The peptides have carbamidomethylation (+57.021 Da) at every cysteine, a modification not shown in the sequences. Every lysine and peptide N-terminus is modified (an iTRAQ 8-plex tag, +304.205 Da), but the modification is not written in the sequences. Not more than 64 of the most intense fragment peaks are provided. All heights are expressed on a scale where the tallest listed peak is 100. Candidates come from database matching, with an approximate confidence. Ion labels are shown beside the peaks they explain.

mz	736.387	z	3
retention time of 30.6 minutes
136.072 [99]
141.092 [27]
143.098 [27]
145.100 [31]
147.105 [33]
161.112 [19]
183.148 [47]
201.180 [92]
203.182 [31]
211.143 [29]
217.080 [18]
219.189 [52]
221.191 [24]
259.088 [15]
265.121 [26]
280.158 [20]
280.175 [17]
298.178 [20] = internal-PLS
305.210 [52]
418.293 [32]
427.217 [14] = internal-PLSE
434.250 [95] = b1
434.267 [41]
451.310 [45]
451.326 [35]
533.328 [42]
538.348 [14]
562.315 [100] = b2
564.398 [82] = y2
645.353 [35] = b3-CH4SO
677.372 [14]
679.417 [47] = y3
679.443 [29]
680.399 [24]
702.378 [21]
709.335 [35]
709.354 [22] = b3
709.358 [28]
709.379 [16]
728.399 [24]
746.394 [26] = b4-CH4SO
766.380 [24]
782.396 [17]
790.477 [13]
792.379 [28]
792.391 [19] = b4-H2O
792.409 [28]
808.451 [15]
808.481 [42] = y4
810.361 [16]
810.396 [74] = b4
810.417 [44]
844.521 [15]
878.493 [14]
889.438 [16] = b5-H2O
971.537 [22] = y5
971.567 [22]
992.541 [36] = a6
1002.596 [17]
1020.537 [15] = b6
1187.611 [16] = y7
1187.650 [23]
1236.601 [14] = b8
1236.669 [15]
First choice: EQM[Oxidation]TPLSEYEDKL [99%]
Mods: oxidation on M3; Elemental formula: C82[13C]14H155N21[15N]2O33S; Explained intensity: 34%; Neutral mass: 2206.139 Da; Stretches of unproven order: P5-L6, S7-E8, K12-L13

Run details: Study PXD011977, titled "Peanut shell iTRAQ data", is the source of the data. The sample was sourced from Arachis hypogaea. Recorded for this sample: run type: fraction series; material: shell; extract: high-pH reversed-phase peptide fraction; itraq channels: mixed treatment conditions. Digest: trypsin. Source instrument: TripleTOF 5600.